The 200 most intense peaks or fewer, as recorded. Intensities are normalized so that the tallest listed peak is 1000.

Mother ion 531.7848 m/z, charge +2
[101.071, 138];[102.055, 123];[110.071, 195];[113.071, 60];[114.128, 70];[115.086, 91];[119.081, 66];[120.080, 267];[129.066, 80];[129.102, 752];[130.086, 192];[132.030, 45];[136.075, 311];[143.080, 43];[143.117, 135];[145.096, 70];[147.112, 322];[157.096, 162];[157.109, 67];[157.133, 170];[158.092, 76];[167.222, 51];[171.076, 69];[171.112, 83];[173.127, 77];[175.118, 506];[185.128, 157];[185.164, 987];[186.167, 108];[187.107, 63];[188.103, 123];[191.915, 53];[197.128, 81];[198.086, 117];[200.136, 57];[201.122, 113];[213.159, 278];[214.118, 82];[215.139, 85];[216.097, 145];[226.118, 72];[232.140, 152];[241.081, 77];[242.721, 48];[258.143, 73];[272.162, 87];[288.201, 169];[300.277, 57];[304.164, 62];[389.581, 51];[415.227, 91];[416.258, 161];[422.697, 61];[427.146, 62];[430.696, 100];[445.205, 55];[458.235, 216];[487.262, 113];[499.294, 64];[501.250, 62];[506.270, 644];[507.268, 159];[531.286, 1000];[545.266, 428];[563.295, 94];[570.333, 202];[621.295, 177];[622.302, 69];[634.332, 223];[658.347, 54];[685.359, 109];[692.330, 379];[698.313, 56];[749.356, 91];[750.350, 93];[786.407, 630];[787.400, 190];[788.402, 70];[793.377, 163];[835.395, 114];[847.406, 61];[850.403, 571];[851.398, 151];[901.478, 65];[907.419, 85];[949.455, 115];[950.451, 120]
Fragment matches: 175.118 y1 +R, 288.201 y2 +L, 416.258 y4 +GA, 563.295 y5 +M(+15.99), 634.332 y6 +A, 749.356 y7 +D, 850.403 y8 +T, 213.159 b2 +IV, 157.109 y1-H2O, 158.092 y1-NH3, 499.294 y5-CH4SO, 570.333 y6-CH4SO, 685.359 y7-CH4SO, 786.407 y8-CH4SO, 185.164 a2, 186.167 a2 iso1
Match: IVTDAM(+15.99)GALR
Reliability: 0.99
Modified residues: oxidation on M6
Monoisotopic mass: 1061.5539 Da
Error: +1.1 ppm
Intensity explained: 30%
Bonds covered: 7 of 9
Neutral mass: 1061.555 Da
Order not shown by the fragments: I1-V2, G7-A8

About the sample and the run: The protease here was trypsin. MS instrument: Q Exactive HF-X.